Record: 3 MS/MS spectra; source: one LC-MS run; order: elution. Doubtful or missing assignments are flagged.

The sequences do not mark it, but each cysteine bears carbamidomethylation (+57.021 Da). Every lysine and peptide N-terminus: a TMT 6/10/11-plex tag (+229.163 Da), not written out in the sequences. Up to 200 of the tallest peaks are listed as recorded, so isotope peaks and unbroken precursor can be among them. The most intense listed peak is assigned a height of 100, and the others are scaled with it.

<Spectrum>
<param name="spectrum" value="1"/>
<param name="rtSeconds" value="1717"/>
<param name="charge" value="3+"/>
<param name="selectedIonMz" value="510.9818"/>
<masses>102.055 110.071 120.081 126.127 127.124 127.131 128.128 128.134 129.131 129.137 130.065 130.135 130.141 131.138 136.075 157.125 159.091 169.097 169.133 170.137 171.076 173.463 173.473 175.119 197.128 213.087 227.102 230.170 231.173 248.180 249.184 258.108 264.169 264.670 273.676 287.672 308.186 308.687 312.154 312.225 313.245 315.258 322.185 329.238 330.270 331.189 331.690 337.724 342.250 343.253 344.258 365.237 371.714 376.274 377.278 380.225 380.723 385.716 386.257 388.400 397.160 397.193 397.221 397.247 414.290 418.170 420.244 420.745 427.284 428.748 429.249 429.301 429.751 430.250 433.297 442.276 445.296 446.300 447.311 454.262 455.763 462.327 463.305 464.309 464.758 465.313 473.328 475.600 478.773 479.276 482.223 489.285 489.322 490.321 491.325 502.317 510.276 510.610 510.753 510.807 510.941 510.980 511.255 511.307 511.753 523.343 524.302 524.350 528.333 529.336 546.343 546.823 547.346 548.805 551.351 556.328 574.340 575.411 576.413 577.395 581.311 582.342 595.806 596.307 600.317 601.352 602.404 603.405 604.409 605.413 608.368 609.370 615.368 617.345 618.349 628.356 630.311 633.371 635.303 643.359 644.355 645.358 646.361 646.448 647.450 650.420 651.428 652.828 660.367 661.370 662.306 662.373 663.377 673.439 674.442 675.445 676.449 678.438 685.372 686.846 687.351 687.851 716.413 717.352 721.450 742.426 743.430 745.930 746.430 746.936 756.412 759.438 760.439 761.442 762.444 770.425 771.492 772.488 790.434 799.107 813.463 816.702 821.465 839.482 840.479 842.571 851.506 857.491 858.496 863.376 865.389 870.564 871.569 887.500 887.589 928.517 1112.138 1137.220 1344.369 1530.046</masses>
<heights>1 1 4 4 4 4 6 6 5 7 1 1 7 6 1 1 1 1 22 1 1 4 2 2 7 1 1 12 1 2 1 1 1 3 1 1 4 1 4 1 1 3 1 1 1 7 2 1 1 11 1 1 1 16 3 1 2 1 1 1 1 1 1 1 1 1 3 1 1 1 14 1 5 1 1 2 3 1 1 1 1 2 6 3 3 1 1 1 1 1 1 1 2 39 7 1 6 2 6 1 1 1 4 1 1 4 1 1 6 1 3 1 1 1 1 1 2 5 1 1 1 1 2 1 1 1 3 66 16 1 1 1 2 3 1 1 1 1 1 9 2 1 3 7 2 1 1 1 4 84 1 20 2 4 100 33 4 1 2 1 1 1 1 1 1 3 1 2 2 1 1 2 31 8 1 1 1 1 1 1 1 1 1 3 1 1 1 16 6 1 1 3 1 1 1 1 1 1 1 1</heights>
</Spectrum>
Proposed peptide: TVNAEIARAK [very low, 35%]
Observed mass: 1529.924 Da
Peaks accounted for: 674.442 is y4; 603.405 is y3; 675.445 is y4 isotope; 604.409 is y3 isotope; 376.274 is y1; 857.491 is b6; 230.170 is cleaved tag; 129.137 is reporter ion; 130.141 is reporter ion; 858.496 is b6 isotope; 128.128 is reporter ion; 128.134 is reporter ion; 131.138 is reporter ion; 129.131 is reporter ion; 676.449 is y4 2nd isotope; 127.131 is reporter ion; 127.124 is reporter ion; 126.127 is reporter ion; 377.278 is y1 isotope; 839.482 is b6-H2O; 615.368 is b4; 605.413 is y3 2nd isotope; 840.479 is b6-H2O isotope; 231.173 is cleaved tag isotope; 102.055 is imm E; 447.311 is y2; 337.724 is y4++; 928.517 is b7; 130.135 is reporter ion; 429.301 is y2-H2O; 510.980 is p+++

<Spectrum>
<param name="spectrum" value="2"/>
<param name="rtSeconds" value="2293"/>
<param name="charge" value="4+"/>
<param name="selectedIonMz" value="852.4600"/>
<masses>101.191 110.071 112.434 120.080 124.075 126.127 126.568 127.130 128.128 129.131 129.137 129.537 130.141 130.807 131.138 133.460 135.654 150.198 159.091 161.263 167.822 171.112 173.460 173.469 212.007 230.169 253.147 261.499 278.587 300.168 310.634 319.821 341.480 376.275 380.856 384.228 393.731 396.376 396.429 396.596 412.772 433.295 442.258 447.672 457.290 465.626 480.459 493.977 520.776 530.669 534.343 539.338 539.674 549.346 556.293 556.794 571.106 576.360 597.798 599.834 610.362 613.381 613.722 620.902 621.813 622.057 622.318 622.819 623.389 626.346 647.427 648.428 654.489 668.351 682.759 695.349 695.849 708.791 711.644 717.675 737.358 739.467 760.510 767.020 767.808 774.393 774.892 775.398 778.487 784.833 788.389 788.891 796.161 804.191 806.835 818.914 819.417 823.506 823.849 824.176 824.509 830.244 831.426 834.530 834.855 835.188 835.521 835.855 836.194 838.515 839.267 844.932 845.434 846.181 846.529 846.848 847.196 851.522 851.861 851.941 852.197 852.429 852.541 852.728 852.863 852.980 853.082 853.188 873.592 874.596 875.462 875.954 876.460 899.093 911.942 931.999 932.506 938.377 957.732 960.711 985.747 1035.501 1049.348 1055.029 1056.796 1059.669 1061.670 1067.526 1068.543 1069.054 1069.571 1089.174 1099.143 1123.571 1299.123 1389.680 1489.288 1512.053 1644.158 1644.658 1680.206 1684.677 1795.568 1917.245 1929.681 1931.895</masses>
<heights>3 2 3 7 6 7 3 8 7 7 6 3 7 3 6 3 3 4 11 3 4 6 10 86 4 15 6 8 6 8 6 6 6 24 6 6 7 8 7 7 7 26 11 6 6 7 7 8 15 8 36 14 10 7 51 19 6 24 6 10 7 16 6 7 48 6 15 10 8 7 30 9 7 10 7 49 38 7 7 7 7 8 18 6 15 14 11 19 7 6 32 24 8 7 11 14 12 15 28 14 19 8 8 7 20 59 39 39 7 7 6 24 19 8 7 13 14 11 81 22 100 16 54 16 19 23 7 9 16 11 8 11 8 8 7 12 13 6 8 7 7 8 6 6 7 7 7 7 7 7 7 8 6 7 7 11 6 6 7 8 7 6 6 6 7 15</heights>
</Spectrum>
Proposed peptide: none found
Observed mass: 3405.811 Da

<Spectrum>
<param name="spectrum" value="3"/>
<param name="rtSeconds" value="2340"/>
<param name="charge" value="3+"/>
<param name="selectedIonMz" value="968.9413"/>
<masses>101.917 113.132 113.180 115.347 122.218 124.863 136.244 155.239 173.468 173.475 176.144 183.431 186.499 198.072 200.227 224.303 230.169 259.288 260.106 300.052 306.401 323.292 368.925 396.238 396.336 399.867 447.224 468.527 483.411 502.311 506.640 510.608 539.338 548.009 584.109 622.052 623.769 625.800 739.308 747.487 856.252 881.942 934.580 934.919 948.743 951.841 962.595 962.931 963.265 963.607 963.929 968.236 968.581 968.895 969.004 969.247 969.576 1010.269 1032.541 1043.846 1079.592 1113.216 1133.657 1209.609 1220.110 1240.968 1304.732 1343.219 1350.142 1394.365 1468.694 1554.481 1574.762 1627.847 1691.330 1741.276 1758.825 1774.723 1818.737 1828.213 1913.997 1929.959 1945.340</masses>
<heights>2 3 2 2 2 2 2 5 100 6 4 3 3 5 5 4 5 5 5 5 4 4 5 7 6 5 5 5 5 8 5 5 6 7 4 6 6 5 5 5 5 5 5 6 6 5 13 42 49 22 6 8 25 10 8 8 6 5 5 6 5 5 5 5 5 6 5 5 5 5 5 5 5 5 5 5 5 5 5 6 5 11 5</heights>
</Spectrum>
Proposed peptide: no reliable match
Observed mass: 2903.802 Da

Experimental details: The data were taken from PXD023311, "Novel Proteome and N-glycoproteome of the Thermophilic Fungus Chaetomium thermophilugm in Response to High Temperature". The sample comes from Thermochaetoides thermophila. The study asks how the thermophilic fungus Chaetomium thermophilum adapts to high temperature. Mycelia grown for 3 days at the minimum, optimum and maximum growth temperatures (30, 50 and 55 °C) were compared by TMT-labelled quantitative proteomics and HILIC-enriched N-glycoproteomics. Sample conditions: strain: CGMCC 3.17990; material: mycelium; medium: CCM medium; time: 3 days growth; temperature: 30, 50 and 55 °C mixed in one TMT set; fraction: 1. Digested with trypsin. Spectra were recorded on Q Exactive Plus using HCD fragmentation.